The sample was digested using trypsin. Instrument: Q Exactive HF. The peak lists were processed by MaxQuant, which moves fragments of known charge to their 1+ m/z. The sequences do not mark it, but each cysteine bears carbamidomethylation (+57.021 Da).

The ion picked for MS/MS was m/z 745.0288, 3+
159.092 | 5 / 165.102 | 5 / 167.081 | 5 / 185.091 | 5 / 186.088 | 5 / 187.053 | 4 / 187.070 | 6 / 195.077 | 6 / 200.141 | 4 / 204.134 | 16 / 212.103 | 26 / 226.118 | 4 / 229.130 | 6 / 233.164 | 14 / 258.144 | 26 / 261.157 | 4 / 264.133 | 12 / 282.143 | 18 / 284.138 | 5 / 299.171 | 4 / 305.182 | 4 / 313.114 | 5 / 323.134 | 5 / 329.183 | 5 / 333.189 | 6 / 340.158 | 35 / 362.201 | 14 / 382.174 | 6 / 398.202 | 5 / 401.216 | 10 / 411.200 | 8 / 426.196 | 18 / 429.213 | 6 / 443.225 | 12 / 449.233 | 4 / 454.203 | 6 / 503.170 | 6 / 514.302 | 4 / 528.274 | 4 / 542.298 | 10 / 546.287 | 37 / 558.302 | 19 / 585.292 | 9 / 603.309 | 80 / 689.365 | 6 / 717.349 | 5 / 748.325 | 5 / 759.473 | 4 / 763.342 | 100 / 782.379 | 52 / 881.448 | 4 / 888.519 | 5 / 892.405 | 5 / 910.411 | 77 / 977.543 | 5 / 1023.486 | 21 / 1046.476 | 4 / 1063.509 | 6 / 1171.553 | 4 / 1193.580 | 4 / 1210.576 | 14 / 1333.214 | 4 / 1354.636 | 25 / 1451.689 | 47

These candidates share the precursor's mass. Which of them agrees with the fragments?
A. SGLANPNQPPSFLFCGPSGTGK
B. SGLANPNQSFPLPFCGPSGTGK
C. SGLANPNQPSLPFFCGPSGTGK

Option A, SGLANPNQPPSFLFCGPSGTGK. The b and y ion matches total 18 for A, 14 for B and 15 for C.

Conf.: 0.99
Interpreted peaks:
204.134  y2+
305.182  y3+
362.201  y4+
449.233  y5+
546.287  y6+
603.309  y7+
763.342  y8+
382.174  y8++
910.411  y9+
1023.486  y10+
1354.636  y13+
1451.689  y14+
258.144  b3+
329.183  b4+
443.225  b5+
782.379  b8+
1063.509  b11+
1210.576  b12+
528.274  y6-H2O+
585.292  y7-H2O+
892.405  y9-H2O+
717.349  y14-H2O++
426.196  b5-NH3+
1046.476  b11-NH3+
1193.580  b12-NH3+
167.081  internal PS-H2O
185.091  internal PS
186.088  internal AN
212.103  internal NP
226.118  internal QP
233.164  internal FL-CO
261.157  internal FL
264.133  internal PPS-H2O
282.143  internal PPS
299.171  internal LAN
340.158  internal PNQ
429.213  internal PPSF
454.203  internal NPNQ
542.298  internal PPSFL
689.365  internal PPSFLF